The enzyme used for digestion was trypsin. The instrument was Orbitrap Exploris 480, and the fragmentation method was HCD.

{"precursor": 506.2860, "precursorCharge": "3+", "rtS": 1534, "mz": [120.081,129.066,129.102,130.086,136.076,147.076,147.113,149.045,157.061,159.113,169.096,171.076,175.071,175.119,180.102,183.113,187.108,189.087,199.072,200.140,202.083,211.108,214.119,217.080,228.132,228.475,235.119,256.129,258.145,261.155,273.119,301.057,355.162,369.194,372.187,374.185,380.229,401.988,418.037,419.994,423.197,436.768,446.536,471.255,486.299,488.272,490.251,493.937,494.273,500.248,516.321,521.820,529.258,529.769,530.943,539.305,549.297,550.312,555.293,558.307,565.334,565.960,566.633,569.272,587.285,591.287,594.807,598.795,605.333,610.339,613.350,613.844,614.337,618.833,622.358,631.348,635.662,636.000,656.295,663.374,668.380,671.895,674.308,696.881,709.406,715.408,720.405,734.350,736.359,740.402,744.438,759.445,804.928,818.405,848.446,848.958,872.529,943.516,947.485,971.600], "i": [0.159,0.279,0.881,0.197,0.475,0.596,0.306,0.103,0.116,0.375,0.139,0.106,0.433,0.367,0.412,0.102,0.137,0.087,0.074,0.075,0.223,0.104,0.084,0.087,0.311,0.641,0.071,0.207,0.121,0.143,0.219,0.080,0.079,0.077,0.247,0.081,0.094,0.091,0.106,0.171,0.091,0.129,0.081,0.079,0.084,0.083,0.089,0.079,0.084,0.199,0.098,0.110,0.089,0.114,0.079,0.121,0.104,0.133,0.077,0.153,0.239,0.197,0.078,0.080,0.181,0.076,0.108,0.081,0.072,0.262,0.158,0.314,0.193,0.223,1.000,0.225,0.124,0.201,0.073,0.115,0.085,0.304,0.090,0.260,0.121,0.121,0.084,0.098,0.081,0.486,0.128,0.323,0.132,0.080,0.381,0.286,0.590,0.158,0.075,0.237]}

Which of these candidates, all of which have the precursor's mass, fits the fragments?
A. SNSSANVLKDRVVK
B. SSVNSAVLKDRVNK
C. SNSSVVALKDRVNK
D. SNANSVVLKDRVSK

Answer: B
Ion matches (b and y): 3 for A, 16 for B, 11 for C and 4 for D.

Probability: 0.99
Peaks accounted for: {"129.102": "y1-H2O", "130.086": "y1-NH3", "147.076": "a2", "147.113": "y1", "157.061": "b2-H2O", "175.071": "b2", "256.129": "b3-H2O", "258.145": "int(SAV)", "261.155": "y2", "273.119": "int(NSA)", "372.187": "int(VNSA)", "380.229": "y6^2+", "436.768": "y7^2+", "486.299": "y8^2+", "516.321": "y4", "521.820": "y9^2+", "565.334": "y10^2+", "613.350": "y5-H2O", "613.844": "y11-NH3^2+", "622.358": "y11^2+", "631.348": "y5", "663.374": "y12-NH3^2+", "671.895": "y12^2+", "715.408": "y13^2+", "740.402": "b8-H2O", "759.445": "y6", "872.529": "y7", "971.600": "y8"}